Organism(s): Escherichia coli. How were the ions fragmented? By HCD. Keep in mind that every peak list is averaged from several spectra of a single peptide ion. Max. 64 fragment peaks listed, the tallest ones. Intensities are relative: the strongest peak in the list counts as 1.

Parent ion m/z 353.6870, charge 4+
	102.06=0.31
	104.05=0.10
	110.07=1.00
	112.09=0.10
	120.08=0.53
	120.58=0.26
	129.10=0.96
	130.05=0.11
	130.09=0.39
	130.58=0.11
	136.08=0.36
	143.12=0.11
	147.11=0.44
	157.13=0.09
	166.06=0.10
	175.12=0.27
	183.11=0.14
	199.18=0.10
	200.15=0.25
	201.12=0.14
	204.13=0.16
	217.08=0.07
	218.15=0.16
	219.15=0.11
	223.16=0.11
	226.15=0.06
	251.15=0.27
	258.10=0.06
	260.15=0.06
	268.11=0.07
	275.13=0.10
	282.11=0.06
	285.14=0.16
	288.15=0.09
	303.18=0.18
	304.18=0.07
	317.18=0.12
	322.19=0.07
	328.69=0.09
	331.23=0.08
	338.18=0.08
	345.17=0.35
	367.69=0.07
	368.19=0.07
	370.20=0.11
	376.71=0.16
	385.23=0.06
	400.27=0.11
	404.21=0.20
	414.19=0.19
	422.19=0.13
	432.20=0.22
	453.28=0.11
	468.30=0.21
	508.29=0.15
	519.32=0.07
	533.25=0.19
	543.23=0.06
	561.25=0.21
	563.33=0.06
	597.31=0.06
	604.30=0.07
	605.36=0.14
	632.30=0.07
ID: RMGSEVFHHLAK (confidence 99%)
Formula: C62H98N20O16S | Bonds covered: 10 of 11
Annotation: y1 (147.11), y2 (218.15), y3 (331.23), y4 (468.30), y5 (605.36), y5²⁺ (303.18), y6²⁺ (376.71), b2 (288.15), b3 (345.17), b4 (432.20), b5 (561.25), y1-H2O (129.10), y1-NH3 (130.09), y2-NH3 (201.12), b4-H2O (414.19), b5-H2O (543.23), a2 (260.15), a3 (317.18), a4 (404.21), a5 (533.25), int(SE) (217.08), int(HL-CO) (223.16), int(HL) (251.15), int(HH) (275.13), int(FH) (285.14), int(HLA) (322.19), int(FHH) (422.19), imm(E) (102.06), imm(M) (104.05), imm(H) (110.07), imm(R-NH3) (112.09), imm(F) (120.08)